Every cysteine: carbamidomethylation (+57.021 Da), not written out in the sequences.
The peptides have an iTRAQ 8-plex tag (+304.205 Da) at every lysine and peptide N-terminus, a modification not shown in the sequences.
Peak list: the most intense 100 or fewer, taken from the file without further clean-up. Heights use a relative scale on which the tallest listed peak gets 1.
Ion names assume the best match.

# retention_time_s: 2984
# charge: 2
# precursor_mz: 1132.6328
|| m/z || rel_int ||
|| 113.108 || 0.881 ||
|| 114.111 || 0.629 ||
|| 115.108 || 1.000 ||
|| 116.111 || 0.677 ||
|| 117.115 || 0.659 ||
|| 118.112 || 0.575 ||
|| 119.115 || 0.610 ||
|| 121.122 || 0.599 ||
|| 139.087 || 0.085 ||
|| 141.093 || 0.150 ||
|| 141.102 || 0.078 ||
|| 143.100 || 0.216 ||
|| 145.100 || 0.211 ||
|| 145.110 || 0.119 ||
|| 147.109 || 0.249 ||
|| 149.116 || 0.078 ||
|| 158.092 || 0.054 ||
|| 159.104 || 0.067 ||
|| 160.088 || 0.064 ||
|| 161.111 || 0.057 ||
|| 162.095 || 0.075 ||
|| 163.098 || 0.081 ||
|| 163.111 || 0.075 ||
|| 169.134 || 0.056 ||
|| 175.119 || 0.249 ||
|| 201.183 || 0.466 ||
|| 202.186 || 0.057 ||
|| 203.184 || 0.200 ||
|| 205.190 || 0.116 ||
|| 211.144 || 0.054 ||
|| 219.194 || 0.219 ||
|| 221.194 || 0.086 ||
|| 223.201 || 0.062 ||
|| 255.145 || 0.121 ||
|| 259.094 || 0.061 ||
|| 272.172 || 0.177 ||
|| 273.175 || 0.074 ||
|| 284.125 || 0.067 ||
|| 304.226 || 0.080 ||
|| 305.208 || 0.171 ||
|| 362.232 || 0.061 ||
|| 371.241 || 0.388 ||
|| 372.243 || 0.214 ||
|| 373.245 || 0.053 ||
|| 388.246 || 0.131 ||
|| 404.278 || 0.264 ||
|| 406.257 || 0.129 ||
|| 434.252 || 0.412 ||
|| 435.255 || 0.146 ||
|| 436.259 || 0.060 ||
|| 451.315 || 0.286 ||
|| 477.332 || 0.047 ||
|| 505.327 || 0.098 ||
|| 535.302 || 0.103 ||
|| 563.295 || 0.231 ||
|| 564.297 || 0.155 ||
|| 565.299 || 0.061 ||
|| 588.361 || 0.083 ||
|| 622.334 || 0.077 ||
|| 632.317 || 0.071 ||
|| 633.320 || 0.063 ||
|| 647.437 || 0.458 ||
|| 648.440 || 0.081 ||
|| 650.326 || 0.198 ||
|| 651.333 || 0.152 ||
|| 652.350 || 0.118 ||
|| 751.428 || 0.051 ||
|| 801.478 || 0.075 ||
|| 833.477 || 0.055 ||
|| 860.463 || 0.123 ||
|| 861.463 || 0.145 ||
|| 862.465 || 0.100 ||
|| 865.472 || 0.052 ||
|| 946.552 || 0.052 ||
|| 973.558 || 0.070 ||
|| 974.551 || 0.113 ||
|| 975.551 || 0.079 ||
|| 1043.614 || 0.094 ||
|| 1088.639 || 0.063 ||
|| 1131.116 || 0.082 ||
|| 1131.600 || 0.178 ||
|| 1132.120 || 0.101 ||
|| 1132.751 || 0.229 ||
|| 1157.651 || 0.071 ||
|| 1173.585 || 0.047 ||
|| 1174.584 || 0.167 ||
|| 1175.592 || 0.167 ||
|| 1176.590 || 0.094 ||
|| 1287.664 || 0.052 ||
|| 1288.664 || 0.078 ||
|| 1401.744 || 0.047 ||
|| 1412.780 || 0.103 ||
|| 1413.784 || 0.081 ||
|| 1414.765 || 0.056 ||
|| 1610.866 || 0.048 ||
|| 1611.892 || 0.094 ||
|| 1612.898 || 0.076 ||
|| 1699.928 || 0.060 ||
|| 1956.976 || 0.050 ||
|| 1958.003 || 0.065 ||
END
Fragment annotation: reporter ion 113.11; reporter ion 114.11; reporter ion 115.11; reporter ion 116.11; reporter ion 117.12; reporter ion 118.11; reporter ion 119.12; reporter ion 121.12; b1 406.26; y1 451.32; a2 477.33; b2 505.33; b3-CH4SO 588.36; y3 647.44; y3 13C 648.44; b4 751.43; b5-CH4SO 801.48; b5 865.47
Match: TVM(ox)VNIENPEGIPVK
Reliability: 90%
Lower-ranked matches: n/a
Chemical formula: C86[13C]14H170N24[15N]2O30S; Precursor error: -8.7 ppm; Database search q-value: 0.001; Protein: Complement C3 (C3, P01024); Species: Homo sapiens

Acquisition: The origin of the sample is Homo sapiens. Sample conditions: material: uterosacral ligament connective tissue. Protease: trypsin. Instrument | Q Exactive.